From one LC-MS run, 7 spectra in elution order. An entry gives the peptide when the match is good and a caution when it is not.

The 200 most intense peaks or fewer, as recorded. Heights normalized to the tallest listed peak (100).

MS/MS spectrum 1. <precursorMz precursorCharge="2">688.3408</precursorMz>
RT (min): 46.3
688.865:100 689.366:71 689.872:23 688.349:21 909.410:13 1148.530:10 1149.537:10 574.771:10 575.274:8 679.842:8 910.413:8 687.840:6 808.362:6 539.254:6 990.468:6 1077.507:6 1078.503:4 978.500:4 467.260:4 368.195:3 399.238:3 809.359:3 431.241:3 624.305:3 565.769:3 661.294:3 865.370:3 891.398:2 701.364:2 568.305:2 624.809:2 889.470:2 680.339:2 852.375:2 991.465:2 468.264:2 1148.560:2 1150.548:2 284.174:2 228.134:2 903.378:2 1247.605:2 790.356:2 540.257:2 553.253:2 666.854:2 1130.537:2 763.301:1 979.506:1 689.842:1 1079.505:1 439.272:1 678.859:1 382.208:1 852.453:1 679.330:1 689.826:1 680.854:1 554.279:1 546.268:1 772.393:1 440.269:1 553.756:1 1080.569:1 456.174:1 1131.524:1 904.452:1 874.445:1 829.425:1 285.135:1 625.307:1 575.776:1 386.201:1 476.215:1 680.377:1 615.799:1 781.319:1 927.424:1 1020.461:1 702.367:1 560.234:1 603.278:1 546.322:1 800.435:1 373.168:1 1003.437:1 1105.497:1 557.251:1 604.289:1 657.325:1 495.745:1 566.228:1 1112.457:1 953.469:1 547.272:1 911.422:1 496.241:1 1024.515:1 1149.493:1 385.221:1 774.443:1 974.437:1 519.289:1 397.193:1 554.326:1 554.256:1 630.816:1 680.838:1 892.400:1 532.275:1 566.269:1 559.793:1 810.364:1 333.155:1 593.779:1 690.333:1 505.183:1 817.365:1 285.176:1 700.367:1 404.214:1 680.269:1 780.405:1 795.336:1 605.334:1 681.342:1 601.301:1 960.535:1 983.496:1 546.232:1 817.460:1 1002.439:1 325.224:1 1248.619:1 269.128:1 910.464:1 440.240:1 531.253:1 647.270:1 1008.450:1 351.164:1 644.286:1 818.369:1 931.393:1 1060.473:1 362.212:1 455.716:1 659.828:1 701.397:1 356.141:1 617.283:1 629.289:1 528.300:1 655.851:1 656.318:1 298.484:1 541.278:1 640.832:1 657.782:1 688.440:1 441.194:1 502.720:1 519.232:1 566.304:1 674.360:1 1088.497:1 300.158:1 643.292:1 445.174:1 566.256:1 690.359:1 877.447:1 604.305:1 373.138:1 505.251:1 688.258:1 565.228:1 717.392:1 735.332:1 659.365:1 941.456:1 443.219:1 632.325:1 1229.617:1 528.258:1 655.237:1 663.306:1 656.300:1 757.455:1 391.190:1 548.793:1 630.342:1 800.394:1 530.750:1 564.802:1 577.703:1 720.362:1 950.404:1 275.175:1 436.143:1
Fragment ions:
228.134  b3
284.174  y2
285.135  internal FH
368.195  b5-H2O
386.201  b5
431.241  y3
467.260  b6-H2O
468.264  b6-H2O isotope
528.258  y4-H2O
539.254  y9++
546.268  y4
565.769  y10-H2O++
566.256  y10-NH3++
566.269  y10-H2O++ isotope
568.305  b7
574.771  y10++
575.274  y10++ isotope
575.776  y10++ 2nd isotope
615.799  y11-NH3++
624.305  y11++
624.809  y11++ isotope
625.307  y11++ 2nd isotope
659.828  y12++
661.294  y5
679.330  precursor-H2O++
790.356  y6-H2O
808.362  y6
809.359  y6 isotope
810.364  y6 2nd isotope
891.398  y7
892.400  y7 isotope
927.424  b10-H2O
990.468  y8
991.465  y8 isotope
1060.473  y9-NH3
1077.507  y9
1078.503  y9 isotope
1079.505  y9 2nd isotope
1130.537  y10-H2O
1148.530  y10
1149.537  y10 isotope
1150.548  y10 2nd isotope
1247.605  y11
1248.619  y11 isotope
Proposed sequence: GAVASVT(-18.01)FDDFHK (65%)

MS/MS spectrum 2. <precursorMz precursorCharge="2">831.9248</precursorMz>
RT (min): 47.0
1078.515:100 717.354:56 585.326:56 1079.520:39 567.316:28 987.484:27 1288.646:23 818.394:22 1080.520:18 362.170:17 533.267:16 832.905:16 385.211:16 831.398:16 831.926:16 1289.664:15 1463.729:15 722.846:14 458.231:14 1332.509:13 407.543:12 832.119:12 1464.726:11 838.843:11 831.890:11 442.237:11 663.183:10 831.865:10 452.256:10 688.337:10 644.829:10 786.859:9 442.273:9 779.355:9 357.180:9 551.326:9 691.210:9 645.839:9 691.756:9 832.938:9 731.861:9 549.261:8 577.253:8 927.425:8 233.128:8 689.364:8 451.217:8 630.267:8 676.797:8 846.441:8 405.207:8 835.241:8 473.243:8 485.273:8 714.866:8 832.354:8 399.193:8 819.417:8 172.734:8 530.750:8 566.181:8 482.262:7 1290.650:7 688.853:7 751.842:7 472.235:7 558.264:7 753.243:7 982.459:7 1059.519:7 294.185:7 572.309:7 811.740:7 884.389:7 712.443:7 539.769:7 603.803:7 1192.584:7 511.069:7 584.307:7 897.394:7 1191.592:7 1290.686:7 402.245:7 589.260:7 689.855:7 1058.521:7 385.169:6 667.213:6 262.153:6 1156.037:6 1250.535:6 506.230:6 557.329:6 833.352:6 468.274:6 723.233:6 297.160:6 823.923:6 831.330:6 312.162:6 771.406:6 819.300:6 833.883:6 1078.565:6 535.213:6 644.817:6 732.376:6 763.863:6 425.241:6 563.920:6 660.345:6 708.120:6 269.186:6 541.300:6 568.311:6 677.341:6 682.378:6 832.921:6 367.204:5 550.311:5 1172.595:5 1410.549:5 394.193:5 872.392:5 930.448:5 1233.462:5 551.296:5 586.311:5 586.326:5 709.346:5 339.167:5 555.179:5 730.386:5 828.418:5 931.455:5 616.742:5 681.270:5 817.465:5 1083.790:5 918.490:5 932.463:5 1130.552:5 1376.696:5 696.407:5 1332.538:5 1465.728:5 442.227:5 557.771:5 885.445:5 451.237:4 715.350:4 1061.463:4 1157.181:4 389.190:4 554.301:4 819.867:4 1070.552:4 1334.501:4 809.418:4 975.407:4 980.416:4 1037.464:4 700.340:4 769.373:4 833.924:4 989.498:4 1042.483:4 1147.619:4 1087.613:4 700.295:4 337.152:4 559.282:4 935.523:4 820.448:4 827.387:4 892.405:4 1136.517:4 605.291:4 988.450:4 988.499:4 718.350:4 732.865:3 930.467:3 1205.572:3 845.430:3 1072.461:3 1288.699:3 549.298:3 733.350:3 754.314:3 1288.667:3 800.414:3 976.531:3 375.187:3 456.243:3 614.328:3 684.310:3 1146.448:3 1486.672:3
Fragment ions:
262.153  y2
357.180  b4-H2O
362.170  internal PYT
375.187  b4
385.211  internal SSPI
472.235  b5
530.750  y10-H2O++
533.267  y5
539.769  y10++
557.329  a6
567.316  b6-H2O
572.309  internal PIPYT
585.326  b6
586.326  b6 isotope
644.829  y12++
682.378  b7
688.337  y13++
717.354  y7
722.846  y14-H2O++
731.861  y14++
818.394  y8
845.430  b8
1078.515  y10
1079.520  y10 isotope
1080.520  y10 2nd isotope
1130.552  b11
1191.592  y11
1288.646  y12
Proposed sequence: TVSSPIPYTPSPSSSR (99%)
Modified residues: none
Calculated mass: 1661.8261 Da
Precursor error: +5.4 ppm
Bonds covered: 10 of 15

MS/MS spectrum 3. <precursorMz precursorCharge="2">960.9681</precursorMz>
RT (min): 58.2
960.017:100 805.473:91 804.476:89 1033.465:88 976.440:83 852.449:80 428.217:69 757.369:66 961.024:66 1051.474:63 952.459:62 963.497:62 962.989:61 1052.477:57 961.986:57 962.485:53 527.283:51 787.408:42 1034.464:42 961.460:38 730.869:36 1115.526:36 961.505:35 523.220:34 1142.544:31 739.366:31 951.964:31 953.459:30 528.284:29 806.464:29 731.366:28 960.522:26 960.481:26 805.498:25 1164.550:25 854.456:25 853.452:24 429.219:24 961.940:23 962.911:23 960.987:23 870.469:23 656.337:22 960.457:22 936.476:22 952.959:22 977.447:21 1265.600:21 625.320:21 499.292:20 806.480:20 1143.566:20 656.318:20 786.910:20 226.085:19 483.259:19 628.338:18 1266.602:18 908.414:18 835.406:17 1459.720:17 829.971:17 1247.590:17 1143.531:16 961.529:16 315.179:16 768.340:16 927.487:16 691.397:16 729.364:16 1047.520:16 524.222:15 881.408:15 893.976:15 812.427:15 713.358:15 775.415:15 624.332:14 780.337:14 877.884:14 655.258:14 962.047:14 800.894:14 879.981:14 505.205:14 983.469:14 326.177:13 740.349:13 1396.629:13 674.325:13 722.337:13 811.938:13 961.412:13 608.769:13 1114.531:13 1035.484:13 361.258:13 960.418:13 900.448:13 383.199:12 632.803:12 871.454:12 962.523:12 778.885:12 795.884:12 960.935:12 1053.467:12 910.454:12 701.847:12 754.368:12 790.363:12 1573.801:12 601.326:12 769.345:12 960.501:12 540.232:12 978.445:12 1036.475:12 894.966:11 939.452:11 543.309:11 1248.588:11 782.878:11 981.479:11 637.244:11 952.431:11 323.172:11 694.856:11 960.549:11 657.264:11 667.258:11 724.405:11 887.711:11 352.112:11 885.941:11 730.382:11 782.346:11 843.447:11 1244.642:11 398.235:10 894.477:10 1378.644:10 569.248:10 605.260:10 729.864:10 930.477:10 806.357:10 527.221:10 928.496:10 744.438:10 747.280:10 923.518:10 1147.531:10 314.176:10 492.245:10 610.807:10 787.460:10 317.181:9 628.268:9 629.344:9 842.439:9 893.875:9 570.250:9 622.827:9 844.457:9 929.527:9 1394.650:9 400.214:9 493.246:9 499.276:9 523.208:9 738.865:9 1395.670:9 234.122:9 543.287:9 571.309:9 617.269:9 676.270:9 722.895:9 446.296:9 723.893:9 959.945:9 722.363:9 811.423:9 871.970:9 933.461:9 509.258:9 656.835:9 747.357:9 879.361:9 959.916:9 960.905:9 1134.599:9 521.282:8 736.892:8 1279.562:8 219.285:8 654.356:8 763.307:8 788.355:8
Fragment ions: nothing assigned
Proposed sequence: no peptide assigned

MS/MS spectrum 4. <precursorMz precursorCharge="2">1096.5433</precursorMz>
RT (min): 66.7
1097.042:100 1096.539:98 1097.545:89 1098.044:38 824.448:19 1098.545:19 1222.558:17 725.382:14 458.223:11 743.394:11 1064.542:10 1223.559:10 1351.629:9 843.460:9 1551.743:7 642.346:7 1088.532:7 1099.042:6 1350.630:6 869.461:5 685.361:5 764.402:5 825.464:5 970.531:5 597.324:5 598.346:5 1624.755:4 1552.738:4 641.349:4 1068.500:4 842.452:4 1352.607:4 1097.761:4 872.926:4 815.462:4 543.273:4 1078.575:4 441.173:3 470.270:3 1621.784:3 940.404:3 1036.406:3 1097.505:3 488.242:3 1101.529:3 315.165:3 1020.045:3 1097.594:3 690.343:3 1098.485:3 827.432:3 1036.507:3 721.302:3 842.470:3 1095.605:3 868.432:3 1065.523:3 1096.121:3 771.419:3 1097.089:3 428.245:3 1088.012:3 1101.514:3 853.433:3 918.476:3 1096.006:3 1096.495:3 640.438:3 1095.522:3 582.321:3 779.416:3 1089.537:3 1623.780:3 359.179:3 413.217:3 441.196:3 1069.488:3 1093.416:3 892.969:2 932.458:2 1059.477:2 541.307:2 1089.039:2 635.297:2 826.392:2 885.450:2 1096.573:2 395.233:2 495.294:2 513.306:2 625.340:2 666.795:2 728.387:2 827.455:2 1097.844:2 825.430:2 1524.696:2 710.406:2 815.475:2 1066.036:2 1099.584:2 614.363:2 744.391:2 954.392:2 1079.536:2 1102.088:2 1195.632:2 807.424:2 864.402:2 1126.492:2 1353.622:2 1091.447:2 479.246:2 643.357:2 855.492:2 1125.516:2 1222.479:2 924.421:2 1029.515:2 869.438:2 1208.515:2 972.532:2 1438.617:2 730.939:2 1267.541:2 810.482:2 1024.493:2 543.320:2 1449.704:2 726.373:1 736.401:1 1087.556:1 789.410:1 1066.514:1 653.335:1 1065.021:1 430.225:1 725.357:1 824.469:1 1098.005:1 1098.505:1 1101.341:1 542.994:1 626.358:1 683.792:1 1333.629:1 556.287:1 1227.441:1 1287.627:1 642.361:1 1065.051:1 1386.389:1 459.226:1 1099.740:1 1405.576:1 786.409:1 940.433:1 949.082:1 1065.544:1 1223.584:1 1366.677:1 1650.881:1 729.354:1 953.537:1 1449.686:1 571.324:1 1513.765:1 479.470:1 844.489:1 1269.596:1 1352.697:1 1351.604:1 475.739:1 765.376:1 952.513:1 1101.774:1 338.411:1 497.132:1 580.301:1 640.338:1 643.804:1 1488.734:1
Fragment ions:
395.233  y3
441.196  b4-NH3
458.223  b4
459.226  b4 isotope
642.346  b6
725.357  y12++
725.382  b7-H2O
726.373  b7-NH3
743.394  b7
744.391  b7 isotope
824.448  b8-H2O
825.430  b8-NH3
826.392  y6
842.470  b8
932.458  y16++
940.433  y7
952.513  b9-H2O
970.531  b9
1064.542  precursor-CH4SO++
1065.051  precursor-CH4SO++ isotope
1065.544  precursor-CH4SO++ 2nd isotope
1066.036  precursor-CH4SO++ 3rd isotope
1068.500  y8
1096.539  precursor++
1097.042  precursor++ isotope
1097.545  precursor++ 2nd isotope
1125.516  y9
1222.558  y10
1223.559  y10 isotope
1350.630  y11
1351.629  y11 isotope
1449.704  y12
1513.765  b14
1621.784  y14
Proposed sequence: TNIELATVQPGQNFHM(+15.99)FTK (98%)
Modified residues: oxidation on M16
Calculated mass: 2191.0732 Da
Precursor error: -0.5 ppm
Bonds covered: 13 of 18
Termini: one end was not made by the enzyme

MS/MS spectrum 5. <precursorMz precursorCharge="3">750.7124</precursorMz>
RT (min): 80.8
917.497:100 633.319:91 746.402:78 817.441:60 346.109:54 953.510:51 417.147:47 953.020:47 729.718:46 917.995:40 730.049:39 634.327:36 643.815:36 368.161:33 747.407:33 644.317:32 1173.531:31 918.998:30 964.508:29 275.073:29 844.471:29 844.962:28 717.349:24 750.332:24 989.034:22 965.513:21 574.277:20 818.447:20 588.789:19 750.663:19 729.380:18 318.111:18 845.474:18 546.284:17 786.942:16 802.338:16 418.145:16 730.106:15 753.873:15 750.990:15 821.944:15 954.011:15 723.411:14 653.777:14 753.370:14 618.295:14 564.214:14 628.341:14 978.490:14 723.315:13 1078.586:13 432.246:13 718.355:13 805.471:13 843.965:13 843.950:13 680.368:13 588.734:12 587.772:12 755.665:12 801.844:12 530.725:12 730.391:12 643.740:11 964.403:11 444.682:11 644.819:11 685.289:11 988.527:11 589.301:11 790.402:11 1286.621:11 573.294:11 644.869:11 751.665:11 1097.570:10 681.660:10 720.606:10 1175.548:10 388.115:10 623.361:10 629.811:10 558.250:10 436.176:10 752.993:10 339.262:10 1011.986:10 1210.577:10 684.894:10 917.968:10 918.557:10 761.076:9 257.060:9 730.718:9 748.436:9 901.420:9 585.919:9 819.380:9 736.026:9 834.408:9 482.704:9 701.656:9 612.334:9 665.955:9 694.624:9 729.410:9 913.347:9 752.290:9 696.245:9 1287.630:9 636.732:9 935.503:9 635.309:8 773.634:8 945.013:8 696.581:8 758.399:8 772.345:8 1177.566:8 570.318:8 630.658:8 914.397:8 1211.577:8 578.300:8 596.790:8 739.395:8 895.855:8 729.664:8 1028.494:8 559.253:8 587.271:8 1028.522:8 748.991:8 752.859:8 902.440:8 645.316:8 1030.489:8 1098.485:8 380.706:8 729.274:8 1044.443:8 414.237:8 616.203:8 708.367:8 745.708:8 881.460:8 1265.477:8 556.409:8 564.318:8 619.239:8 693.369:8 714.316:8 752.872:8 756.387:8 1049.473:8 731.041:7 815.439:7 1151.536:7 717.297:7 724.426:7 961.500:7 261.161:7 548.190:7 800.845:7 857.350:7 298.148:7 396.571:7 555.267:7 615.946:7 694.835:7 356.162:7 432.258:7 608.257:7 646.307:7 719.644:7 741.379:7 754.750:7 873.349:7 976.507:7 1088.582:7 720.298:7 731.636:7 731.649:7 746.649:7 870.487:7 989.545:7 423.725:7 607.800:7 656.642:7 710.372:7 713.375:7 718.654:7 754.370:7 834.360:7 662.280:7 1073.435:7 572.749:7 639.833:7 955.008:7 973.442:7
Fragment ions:
257.060  b2-H2O
261.161  internal IF
275.073  b2
318.111  a3
346.109  b3
414.237  y4-H2O
417.147  b4
432.246  y4
530.725  b9++
546.284  y5
564.214  b5
587.271  b10++
633.319  y6
634.327  y6 isotope
635.309  b11-NH3++
643.815  b11++
644.317  b11++ isotope
644.819  b11++ 2nd isotope
645.316  b11++ 3rd isotope
717.349  b12++
729.380  y7-NH3
746.402  y7
747.407  y7 isotope
752.872  b13++
786.942  y14++
817.441  y8
818.447  y8 isotope
843.965  y15++
901.420  b16-NH3++
917.497  y16++
917.995  y16++ isotope
953.020  y17++
964.508  y9
965.513  y9 isotope
988.527  y18++
989.034  y18++ isotope
989.545  y18++ 2nd isotope
1173.531  b10
1286.621  b11
1287.630  b11 isotope
Proposed sequence: (+27.99)-DMAAFNERPIIFALSNPTSK (85%)
Modified residues: formylation on the N-terminus
Calculated mass: 2249.1151 Da
Precursor error: +0.1 ppm
Bonds covered: 13 of 19

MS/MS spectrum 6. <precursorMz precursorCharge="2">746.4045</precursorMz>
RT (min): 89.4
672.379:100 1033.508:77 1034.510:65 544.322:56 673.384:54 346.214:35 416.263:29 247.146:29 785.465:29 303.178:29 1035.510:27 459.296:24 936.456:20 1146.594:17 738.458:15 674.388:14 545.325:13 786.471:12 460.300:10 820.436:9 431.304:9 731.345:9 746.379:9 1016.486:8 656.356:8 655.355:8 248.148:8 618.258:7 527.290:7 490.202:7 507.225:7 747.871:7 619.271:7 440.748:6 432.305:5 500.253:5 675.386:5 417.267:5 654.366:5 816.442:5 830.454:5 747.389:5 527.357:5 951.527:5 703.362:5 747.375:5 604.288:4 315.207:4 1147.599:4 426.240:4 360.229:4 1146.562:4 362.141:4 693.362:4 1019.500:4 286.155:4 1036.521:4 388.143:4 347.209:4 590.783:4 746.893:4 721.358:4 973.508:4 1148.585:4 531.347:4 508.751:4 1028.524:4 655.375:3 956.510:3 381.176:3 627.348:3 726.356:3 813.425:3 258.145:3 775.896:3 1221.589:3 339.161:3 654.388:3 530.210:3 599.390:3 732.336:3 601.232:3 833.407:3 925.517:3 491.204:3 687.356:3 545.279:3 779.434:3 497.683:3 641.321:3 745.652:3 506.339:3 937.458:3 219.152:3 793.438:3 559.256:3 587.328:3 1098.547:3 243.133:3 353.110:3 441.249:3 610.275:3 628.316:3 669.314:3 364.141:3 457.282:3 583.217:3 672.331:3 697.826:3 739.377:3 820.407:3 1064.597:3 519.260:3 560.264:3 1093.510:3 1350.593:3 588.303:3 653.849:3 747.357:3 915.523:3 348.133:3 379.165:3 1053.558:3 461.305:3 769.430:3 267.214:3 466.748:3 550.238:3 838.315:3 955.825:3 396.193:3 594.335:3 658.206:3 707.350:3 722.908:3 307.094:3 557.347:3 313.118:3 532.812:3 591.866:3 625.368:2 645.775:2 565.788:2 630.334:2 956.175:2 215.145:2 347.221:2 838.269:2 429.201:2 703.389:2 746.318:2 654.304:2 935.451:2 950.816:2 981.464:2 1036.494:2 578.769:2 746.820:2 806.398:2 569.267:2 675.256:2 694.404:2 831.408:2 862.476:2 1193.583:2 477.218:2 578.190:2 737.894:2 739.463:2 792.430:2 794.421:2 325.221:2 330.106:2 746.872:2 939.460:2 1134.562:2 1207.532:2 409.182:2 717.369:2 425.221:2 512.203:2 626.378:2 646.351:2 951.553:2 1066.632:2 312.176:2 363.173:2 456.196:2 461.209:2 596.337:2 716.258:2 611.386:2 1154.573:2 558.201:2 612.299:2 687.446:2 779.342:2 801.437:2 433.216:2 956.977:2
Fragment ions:
219.152  a2
247.146  b2
248.148  b2 isotope
286.155  y2-NH3
303.178  y2
346.214  b3
360.229  internal FVL
362.141  internal LPC(+47.98)
416.263  y3
417.267  y3 isotope
431.304  a4
432.305  a4 isotope
457.282  internal FVLP
459.296  b4
460.300  b4 isotope
461.209  internal VLPC(+47.98)
461.305  b4 2nd isotope
508.751  y8-NH3++
527.290  y4-NH3
544.322  y4
545.325  y4 isotope
618.258  internal PC(+47.98)IQQ
655.355  y5-NH3
672.379  y5
673.384  y5 isotope
674.388  y5 2nd isotope
675.386  y5 3rd isotope
707.350  b6
731.345  internal PC(+47.98)IQQI
737.894  precursor-NH3++
785.465  y6
786.471  y6 isotope
792.430  a7
820.436  b7
936.456  y7
937.458  y7 isotope
1016.486  y8-NH3
1033.508  y8
1034.510  y8 isotope
1035.510  y8 2nd isotope
1036.521  y8 3rd isotope
1146.594  y9
1147.599  y9 isotope
Proposed sequence: VFVLPC(+47.98)IQQIQR (90%)
Modified residues: trioxidation on C6
Calculated mass: 1490.7915 Da
Precursor error: +2.0 ppm
Bonds covered: 9 of 11

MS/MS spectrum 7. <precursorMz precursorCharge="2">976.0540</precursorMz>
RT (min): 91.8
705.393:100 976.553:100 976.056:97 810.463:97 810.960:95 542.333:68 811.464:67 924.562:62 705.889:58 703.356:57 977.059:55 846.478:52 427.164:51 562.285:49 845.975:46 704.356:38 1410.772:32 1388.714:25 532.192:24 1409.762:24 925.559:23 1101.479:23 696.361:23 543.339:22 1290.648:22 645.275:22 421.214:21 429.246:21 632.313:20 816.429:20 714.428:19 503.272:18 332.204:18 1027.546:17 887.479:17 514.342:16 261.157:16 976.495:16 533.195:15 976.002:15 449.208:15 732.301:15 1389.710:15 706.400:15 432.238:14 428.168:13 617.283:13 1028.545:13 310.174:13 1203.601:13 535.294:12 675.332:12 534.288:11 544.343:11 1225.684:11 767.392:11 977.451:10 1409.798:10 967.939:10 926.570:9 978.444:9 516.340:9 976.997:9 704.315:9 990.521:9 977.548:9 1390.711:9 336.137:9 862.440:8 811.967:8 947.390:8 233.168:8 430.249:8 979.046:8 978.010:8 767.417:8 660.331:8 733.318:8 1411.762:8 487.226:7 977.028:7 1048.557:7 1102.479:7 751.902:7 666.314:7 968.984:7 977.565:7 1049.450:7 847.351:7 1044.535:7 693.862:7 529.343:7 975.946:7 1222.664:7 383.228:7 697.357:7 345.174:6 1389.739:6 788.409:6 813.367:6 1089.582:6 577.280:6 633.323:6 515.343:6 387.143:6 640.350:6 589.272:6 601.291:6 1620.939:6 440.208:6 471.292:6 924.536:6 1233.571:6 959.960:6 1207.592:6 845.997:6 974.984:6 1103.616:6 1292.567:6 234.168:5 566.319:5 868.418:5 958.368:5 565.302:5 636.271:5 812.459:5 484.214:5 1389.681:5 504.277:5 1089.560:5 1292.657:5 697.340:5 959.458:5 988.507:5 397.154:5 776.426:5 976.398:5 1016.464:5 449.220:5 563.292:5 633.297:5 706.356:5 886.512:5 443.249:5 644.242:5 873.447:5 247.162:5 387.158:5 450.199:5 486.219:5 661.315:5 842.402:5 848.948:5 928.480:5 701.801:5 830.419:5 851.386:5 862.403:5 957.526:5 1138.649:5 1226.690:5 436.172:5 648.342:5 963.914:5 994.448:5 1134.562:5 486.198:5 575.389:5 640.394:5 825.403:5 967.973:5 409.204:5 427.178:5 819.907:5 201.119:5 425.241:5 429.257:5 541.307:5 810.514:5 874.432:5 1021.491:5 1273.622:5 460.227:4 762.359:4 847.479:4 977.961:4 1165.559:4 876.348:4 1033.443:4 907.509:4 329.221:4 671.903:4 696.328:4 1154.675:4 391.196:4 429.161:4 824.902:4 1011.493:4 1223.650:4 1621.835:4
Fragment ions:
233.168  a2
261.157  b2
425.241  internal DVPL
429.246  b4
430.249  b4 isotope
486.219  internal PSSDV
514.342  a5
515.343  a5 isotope
529.343  y4
542.333  b5
543.339  b5 isotope
544.343  b5 2nd isotope
648.342  y12-NH3++
705.393  y13++
705.889  y13++ isotope
714.428  y6
810.463  y15++
810.960  y15++ isotope
811.464  y15++ 2nd isotope
811.967  y15++ 3rd isotope
845.975  y16++
846.478  y16++ isotope
924.562  y8
925.559  y8 isotope
926.570  y8 2nd isotope
928.480  b9
976.056  precursor++
976.553  precursor++ isotope
977.059  precursor++ 2nd isotope
977.565  precursor++ 3rd isotope
1027.546  b10
1028.545  b10 isotope
1138.649  y10
1225.684  y11
1226.690  y11 isotope
1409.762  y13
1410.772  y13 isotope
Proposed sequence: FLAPLPSSDVPLGQQLLR (85%)
Modified residues: none
Calculated mass: 1950.0938 Da
Precursor error: -0.2 ppm
Bonds covered: 10 of 17
Termini: one end was not made by the enzyme

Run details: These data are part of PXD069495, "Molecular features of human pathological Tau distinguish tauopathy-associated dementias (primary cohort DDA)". Taxon: Homo sapiens. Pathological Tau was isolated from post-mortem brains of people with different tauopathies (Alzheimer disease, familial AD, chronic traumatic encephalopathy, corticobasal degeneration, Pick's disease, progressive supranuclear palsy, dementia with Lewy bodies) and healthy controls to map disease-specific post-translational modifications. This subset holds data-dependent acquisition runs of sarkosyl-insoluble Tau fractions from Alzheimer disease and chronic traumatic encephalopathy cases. The sample: material: cerebral cortex; clinical group: chronic traumatic encephalopathy; extract: sarkosyl-insoluble fraction. Digestion: trypsin. Instrument used: timsTOF Pro.